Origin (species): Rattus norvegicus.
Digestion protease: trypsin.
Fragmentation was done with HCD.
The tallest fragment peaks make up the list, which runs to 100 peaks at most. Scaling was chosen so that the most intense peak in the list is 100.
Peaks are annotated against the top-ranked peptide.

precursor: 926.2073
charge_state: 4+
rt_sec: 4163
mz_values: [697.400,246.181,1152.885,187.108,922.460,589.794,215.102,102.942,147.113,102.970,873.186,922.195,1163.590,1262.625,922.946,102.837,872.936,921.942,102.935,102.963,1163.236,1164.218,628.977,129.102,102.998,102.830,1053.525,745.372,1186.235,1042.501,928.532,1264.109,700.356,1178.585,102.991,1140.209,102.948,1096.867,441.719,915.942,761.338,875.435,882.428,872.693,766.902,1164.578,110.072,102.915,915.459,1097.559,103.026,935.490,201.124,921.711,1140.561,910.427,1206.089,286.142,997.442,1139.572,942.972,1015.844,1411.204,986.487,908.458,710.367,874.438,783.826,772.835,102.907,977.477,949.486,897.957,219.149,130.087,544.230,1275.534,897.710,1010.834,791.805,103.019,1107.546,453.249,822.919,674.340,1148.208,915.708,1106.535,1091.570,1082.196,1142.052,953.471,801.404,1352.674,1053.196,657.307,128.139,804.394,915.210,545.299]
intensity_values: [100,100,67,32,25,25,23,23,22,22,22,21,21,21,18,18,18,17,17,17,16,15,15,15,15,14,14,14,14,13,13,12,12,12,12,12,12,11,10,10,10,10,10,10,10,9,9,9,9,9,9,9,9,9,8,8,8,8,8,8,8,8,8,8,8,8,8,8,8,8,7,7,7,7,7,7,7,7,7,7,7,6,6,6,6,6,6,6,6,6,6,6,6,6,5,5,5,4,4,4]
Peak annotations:
110.072,imm. H
129.102,y1-H2O+
130.087,y1-NH3+
147.113,y1+
187.108,a2+
201.124,internal IS
215.102,b2+
246.181,y2+
286.142,b3+
441.719,y8++
544.230,b5+
545.299,y5+
589.794,y11++
628.977,y18+++
657.307,b6+
674.340,y6+
700.356,y20+++
710.367,y14++
745.372,y7+
801.404,y16-NH3++
804.394,b22+++
874.438,y17++
882.428,y8+
921.711,p-H2O++++
921.942,p-NH3++++
922.195,p-NH3++++ isotope
942.972,y18++
953.471,y9+
986.487,b27+++
1015.844,y28+++
1042.501,b18++
1053.196,b29+++
1053.525,y29+++
1082.196,b30+++
1106.535,b19++
1107.546,y21++
1139.572,y31+++
1142.052,b20++
1152.885,b32+++
1163.236,y32+++
1178.585,y11+
1206.089,b22++
1262.625,b23++
Top hit: DVAEEISNYRPTIDTLHEQAGALPQAHAESPDVK 99%
Modified residues: none | Share of listed intensity explained: 47% | Cleavages seen: 21 of 33 | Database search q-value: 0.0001 | Measured neutral mass: 3700.800 Da | Residues the ladder does not order: D1-V2, S7-I13, T15-L16, G21-A22, P24-Q25, P31-D32